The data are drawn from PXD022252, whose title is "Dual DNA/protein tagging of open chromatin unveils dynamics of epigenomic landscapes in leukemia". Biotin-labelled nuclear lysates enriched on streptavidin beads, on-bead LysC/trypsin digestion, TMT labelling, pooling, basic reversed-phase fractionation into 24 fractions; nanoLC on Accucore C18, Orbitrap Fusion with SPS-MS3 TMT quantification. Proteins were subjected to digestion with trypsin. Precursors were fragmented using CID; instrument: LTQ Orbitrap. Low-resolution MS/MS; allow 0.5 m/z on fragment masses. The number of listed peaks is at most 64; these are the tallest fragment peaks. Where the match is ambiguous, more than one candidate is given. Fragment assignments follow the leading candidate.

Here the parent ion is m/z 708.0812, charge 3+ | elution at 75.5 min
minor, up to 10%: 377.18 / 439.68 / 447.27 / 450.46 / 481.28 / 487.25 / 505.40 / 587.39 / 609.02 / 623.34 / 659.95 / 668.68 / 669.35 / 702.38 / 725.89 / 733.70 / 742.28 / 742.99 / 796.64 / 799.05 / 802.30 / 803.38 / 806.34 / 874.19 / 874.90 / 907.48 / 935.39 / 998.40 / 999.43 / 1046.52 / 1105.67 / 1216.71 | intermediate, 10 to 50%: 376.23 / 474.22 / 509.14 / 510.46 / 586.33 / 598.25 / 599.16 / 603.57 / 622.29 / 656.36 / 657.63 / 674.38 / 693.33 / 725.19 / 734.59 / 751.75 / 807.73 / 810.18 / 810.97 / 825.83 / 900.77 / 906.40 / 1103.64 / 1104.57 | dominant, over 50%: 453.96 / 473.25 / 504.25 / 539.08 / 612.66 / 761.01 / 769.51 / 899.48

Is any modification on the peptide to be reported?
Yes, this peptide has a TMT 6/10/11-plex tag on the N-terminus and a TMT 6/10/11-plex tag on K15.

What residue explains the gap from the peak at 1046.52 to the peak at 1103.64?
That is a gap of 57.12, so it matches glycine (G) (residue mass 57.02).

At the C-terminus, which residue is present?
It is lysine (K).

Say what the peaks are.
376.23 [y1]; 377.18 [y1 M+1]; 450.46 [y6^2+]; 453.96 [b6^2+]; 473.25 [y2]; 474.22 [y2 M+1]; 510.46 [b7^2+]; 539.08 [b8^2+]; 586.33 [y3]; 587.39 [y3 M+1]; 603.57 [b9-H2O^2+]; 609.02 [y9^2+]; 612.66 [b9^2+]; 656.36 [b4]; 802.30 [y5]; 803.38 [y5 M+1]; 825.83 [b13^2+]; 874.19 [b14^2+]; 899.48 [y6]; 906.40 [b6]; 907.48 [b6 M+1]; 1046.52 [y7]; 1103.64 [y8]; 1104.57 [y8 M+1]; 1216.71 [y9]

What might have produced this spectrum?
(tmt)-SPLELHIGFPTDIPK(tmt) [99%]

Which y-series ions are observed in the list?
y1, y2, y3, y5, y6, y7, y8 and y9.

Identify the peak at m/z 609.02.
Peak m/z 609.02 -> y9^2+: the last 9 residues (IGFPTDIPK), charge 2+.

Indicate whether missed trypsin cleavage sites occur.
There are none.

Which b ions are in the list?
b4, b6, b7, b8, b9, b13 and b14.